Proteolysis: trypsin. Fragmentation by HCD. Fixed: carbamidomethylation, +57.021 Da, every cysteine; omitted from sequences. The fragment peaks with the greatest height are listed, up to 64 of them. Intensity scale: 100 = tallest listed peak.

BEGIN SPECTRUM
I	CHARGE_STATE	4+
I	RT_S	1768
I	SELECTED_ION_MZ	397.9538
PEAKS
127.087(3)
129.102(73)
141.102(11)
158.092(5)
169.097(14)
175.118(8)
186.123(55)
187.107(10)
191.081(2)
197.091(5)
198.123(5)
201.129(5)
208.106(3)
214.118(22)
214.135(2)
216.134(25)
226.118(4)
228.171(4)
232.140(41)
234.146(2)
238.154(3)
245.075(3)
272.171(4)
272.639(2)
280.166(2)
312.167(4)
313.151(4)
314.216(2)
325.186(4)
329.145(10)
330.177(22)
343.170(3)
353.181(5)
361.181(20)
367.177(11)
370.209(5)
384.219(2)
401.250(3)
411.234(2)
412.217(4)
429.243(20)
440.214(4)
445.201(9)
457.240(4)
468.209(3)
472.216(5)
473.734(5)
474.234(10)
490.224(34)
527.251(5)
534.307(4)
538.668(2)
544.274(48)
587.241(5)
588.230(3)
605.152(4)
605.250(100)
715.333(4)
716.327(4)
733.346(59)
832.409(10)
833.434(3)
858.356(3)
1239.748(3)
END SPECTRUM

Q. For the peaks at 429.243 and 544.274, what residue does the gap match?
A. The residue mass of aspartate (D) is 115.027, which matches the gap of 115.031.

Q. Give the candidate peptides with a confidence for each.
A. SKNVDVNVKDEEGR
Reliability: 98%
Competing matches: n/a

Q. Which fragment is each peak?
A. 605.250 y5, 733.346 y6, 186.123 internal NV-CO, 544.274 b5, 232.140 y2, 490.224 y4, 216.134 b2, 330.177 b3, 214.118 internal NV, 429.243 b4, 361.181 y3, 367.177 y6++, 329.145 internal NVD, 832.409 y7, 175.118 y1, 158.092 y1-NH3, 472.216 y4-H2O, 198.123 b2-H2O, 473.734 y8++, 587.241 y5-H2O, 312.167 b3-H2O, 412.217 b4-NH3, 457.240 internal KNVD, 715.333 y6-H2O, 313.151 b3-NH3, 228.171 internal VK, 343.170 y3-H2O, 401.250 a4, 588.230 y5-NH3, 245.075 internal DE, 411.234 b4-H2O, 272.639 b5++

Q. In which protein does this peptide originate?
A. Acyl-CoA-binding domain-containing protein 6 (ACBD6, Q9BR61), residues 180 to 193.

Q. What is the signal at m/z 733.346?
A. That's y6 at m/z 733.346, in other words the last 6 residues (KDEEGR), charge 1+.